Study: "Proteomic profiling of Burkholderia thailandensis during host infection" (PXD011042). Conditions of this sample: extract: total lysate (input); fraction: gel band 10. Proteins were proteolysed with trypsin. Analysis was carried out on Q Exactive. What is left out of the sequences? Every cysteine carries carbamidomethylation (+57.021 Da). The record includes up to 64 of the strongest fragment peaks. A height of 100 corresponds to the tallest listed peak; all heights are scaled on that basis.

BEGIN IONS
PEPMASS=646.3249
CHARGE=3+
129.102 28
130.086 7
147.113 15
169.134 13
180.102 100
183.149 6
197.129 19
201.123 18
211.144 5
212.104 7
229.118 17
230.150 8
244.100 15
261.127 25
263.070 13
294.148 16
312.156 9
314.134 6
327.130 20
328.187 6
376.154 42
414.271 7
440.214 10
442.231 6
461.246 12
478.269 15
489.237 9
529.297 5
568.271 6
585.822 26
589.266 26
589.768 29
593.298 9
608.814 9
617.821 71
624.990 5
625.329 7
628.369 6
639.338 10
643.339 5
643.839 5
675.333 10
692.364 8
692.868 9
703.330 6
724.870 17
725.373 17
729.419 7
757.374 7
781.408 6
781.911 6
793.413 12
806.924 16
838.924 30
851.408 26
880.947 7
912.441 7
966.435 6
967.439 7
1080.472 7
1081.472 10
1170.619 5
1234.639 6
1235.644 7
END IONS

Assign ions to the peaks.
147.113 y1 | 294.148 y2 | 478.269 y4 | 593.298 y5 | 692.364 y6 | 793.413 y7 | 1234.639 y11 | 617.821 y11 2+ | 675.333 y12 2+ | 724.870 y13 2+ | 781.408 y14 2+ | 838.924 y15 2+ | 912.441 y16 2+ | 261.127 b2 | 376.154 b3 | 489.237 b4 | 703.330 b6 | 129.102 y1-H2O | 130.086 y1-NH3 | 230.150 y2-CH4SO | 414.271 y4-CH4SO | 461.246 y4-NH3 | 529.297 y5-CH4SO | 628.369 y6-CH4SO | 729.419 y7-CH4SO | 585.822 y11-CH4SO 2+ | 608.814 y11-H2O 2+ | 643.339 y12-CH4SO 2+ | 692.868 y13-CH4SO 2+ | 806.924 y15-CH4SO 2+ | 197.129 b2-CH4SO | 312.156 b3-CH4SO | 639.338 b6-CH4SO | 624.990 p-CH4SO 3+ | 314.134 internal-DPT | 328.187 internal-DIV | 442.231 internal-PTDK | 625.329 p-CH4SO 3+ isotope | 643.839 y12-CH4SO 2+ isotope | 725.373 y13 2+ isotope | 781.911 y14 2+ isotope | 1235.644 y11 isotope

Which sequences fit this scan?
* LM(ox)DIVDPTDKTVDALM(ox)K - 0.99

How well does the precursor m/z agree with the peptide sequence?
Calculated m/z 646.3250 implies an error of -0.2 ppm.